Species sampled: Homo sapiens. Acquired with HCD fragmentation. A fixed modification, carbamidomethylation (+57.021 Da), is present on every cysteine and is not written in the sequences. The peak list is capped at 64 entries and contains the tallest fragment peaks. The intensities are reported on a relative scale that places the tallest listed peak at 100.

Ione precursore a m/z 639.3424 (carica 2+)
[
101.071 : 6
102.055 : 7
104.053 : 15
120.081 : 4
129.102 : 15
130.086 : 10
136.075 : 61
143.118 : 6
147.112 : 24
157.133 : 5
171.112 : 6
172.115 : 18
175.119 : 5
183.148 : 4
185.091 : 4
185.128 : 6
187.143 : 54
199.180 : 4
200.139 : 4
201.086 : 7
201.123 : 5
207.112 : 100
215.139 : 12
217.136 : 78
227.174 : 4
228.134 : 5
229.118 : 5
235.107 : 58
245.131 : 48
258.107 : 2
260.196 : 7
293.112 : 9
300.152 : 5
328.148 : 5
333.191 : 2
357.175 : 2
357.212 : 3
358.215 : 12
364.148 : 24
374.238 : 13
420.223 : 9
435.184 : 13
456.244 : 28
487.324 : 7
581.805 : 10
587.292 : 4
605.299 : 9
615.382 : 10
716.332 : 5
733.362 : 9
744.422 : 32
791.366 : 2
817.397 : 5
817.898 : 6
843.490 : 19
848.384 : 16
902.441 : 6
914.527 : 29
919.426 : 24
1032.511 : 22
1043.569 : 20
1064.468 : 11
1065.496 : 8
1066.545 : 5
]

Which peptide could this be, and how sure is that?
1. AYEAVEQLNIK 99%

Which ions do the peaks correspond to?
a2	207.112
Y immonium	136.075
b2	235.107
y6	744.422
y8	914.527
y1	147.112
b3	364.148
y9	1043.569
y7	843.490
y1-H2O	129.102
b4	435.184
y3	374.238
y5	615.382
y1-NH3	130.086
int(YE)	293.112
y4	487.324
E immonium	102.055
int(EA)	201.086
y2	260.196
int(AV)	171.112
Q immonium	101.071
int(AV-CO)	143.118
int(VE)	229.118
int(EAV)	300.152
int(VE-CO)	201.123
int(LN)	228.134
int(LN-CO)	200.139
y3-NH3	357.212
int(EQ)	258.107
int(VEQ)	357.175

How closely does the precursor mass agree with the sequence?
m/z calculated: 639.3404. Resulting error: +3.1 ppm.

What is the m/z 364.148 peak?
m/z 364.148 = b3; the first 3 residues (AYE), charge 1+.

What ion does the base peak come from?
m/z 207.112 = a2; the first 2 residues (AY), charge 1+, minus CO.

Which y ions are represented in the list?
y1, y2, y3, y4, y5, y6, y7, y8 and y9.